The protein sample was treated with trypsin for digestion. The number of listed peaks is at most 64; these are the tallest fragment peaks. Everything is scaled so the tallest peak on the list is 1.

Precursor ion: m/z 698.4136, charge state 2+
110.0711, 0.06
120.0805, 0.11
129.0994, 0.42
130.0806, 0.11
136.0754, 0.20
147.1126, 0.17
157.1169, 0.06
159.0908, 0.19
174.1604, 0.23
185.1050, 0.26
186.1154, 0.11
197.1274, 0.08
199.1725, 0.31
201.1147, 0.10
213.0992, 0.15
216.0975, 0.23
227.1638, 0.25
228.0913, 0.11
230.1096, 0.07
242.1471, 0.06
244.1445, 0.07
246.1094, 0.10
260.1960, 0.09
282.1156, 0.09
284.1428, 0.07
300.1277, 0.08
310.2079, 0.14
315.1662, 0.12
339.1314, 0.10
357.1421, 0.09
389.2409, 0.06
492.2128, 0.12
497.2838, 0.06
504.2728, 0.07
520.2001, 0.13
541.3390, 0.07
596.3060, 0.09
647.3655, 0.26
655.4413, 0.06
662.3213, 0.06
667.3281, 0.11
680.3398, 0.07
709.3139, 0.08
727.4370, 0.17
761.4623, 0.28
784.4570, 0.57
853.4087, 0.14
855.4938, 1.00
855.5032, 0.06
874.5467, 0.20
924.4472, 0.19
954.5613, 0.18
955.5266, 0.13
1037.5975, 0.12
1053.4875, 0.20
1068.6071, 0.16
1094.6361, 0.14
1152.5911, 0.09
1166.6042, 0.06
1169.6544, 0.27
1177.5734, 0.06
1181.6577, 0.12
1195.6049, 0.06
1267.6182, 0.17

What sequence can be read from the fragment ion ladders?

The precursor at m/z 698.4136 with charge 2+ has a neutral mass of 1394.813 Da.

y series (read from the C-terminus; start 19.018, water plus a proton):
y1 147.1126: +128.0948 = K
y2 260.1960: +113.0834 = L/I
y? 727.4370: +467.2410 = an open gap
y? 784.4570: +57.0200 = G
y? 855.4938: +71.0368 = A
y? 954.5613: +99.0675 = V
y? 1068.6071: +114.0458 = N
y? 1169.6544: +101.0473 = T
What is left from the last y ion to MH+: 226.17 = perhaps L/I + L/I

The steps fix [226.17 Da]TNVAG[467.2410 Da]LK, where a mass stands for residues that they leave open. I and L are not distinguished.

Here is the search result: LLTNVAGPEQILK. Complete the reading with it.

226.17 = LL (calculated 226.168)
467.2410 = PEQI (calculated 467.238)
Whole peptide: calculated 1394.813 Da, measured 1394.813.

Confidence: very high, 99%
Assignments: 147.1126 (y1+), 260.1960 (y2+), 315.1662 (internal TNV), 541.3390 (b5+), 727.4370 (y6+), 784.4570 (y7+), 855.4938 (y8+), 954.5613 (y9+), 1068.6071 (y10+), 1169.6544 (y11+)